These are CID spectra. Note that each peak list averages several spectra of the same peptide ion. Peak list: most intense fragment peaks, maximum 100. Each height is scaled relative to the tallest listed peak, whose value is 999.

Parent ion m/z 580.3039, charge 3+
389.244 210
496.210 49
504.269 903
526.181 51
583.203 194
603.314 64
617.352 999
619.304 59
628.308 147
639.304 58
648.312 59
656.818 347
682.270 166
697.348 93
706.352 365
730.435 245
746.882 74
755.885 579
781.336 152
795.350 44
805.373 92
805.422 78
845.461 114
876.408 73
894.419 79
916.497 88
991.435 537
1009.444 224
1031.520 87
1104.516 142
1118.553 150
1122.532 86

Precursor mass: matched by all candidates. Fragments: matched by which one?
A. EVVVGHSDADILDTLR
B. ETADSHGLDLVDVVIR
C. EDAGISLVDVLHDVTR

EVVVGHSDADILDTLR, choice A.

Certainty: 99%
Explained peaks: 389.244 (y3), 504.269 (y4), 603.314 (b6-H2O), 617.352 (y5), 619.304 (y11-H2O++), 628.308 (y11++), 656.818 (y12++), 697.348 (y13-H2O++), 706.352 (y13++), 730.435 (y6), 746.882 (y14-H2O++), 755.885 (y14++), 805.373 (b8-H2O), 805.422 (y15++), 845.461 (y7), 876.408 (b9-H2O), 894.419 (b9), 916.497 (y8), 991.435 (b10-H2O), 1009.444 (b10), 1031.520 (y9), 1104.516 (b11-H2O), 1118.553 (y10), 1122.532 (b11)